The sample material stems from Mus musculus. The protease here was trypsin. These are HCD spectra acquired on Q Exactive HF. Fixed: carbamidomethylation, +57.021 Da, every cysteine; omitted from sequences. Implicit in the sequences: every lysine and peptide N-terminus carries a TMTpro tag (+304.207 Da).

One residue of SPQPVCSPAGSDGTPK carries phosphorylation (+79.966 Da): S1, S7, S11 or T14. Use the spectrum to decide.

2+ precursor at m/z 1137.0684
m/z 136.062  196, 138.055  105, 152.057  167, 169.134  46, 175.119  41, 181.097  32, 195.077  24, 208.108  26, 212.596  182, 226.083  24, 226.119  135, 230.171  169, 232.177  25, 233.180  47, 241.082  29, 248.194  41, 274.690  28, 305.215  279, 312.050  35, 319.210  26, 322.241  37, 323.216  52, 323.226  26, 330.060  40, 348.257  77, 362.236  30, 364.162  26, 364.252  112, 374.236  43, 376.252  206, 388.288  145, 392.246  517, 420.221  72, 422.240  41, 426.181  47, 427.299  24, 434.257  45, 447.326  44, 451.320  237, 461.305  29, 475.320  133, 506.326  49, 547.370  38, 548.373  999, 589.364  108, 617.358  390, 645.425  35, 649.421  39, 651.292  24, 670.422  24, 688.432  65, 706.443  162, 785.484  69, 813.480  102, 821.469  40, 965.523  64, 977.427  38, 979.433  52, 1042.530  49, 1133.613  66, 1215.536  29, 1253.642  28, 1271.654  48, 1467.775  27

Localized to S7: SPQPVCS(+79.97)PAGSDGTPK. Modification at S7 explains y7 at 965.523 and y9 at 1133.613; modification at S11 does not. S7 fits b1 at 392.246, b3 at 617.358 and b5 at 813.480; the alternative, S1, fails to. What is seen for y4 at 706.443, y7 at 965.523 and y9 at 1133.613 fits S7 and does not fit T14.

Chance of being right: 0.90
Peak assignments:
- y2, 548.373
- b1, 392.246
- b3, 617.358
- cleaved tag, 305.215
- y1, 451.320
- y4, 706.443
- internal PQ, 226.119
- a1, 364.252
- a3, 589.364
- b5, 813.480
- a5, 785.484
- y9, 1133.613
- y4-H2O, 688.432
- y7, 965.523
- b7-H3PO4, 1042.530
- internal PQPV, 422.240
- y5, 821.469
- y3, 649.421
- a2, 461.305